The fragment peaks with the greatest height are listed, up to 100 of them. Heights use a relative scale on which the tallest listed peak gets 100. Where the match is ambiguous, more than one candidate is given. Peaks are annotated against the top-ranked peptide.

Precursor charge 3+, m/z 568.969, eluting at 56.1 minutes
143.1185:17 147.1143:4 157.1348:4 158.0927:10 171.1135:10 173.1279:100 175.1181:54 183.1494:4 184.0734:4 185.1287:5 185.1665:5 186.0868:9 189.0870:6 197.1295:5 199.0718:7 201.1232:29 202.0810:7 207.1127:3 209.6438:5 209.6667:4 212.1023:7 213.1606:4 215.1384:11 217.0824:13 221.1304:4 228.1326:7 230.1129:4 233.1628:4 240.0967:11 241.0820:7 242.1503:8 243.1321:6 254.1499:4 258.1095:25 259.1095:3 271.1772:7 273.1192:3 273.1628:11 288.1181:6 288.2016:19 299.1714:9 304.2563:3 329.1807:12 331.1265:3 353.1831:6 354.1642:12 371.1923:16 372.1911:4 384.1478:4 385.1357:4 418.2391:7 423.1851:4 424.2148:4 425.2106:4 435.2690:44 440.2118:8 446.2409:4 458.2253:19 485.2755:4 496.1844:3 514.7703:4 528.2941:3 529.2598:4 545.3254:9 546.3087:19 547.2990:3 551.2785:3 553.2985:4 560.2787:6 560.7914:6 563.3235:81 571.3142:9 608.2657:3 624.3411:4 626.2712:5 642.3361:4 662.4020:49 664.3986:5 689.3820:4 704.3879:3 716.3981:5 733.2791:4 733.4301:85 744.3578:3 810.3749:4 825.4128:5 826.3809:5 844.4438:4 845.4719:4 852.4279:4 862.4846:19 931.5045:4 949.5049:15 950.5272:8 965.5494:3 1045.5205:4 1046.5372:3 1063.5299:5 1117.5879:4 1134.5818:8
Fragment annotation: {"175.1181": "y1 +R", "288.2016": "y2 +L", "435.2690": "y3 +F", "563.3235": "y4 +Q", "662.4020": "y5 +V", "733.4301": "y6 +A", "862.4846": "y7 +E", "949.5049": "y8 +S", "1134.5818": "y10 +AN", "624.3411": "y11^2+ +L", "201.1232": "b2 +SL", "329.1807": "b3 +Q", "458.2253": "b4 +E", "571.3142": "b5 +L", "642.3361": "b6 +A", "158.0927": "y1-NH3", "271.1772": "y2-NH3", "418.2391": "y3-NH3", "546.3087": "y4-NH3", "716.3981": "y6-NH3", "931.5045": "y8-H2O", "1046.5372": "y9-NH3", "440.2118": "b4-H2O", "553.2985": "b5-H2O", "825.4128": "b8-H2O", "826.3809": "b8-NH3", "173.1279": "a2", "143.1185": "int AV-CO", "171.1135": "int AV", "185.1287": "int LA", "186.0868": "int AN", "189.0870": "int SE-CO", "199.0718": "int SE-H2O", "202.0810": "int NS", "215.1384": "int EL-CO", "217.0824": "int SE", "228.1326": "int VQ", "230.1129": "int QE-CO", "240.0967": "int QE-H2O", "242.1503": "int LQ", "243.1321": "int EL", "258.1095": "int QE", "273.1192": "int ANS", "288.1181": "int SEA", "299.1714": "int LAN", "353.1831": "int LQE-H2O", "371.1923": "int LQE", "446.2409": "int AVQF"}
Proposed peptides:
1. SLQELANSEAVQFLR	almost certain
Mods: none; Formula: C74H121N21O25; Matched intensity: 77%; Backbone bonds with an ion: 13 of 14; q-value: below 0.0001; From protein: Synaptogyrin-4 (SYNGR4, O95473); Position in protein: 6-20; Species: Homo sapiens

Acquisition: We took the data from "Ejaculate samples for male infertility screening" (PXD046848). The sample is from Homo sapiens. The sample: material: spermatozoa; clinical group: healthy normozoospermic fertile. The enzyme used for digestion was trypsin. MS instrument: Q Exactive HF.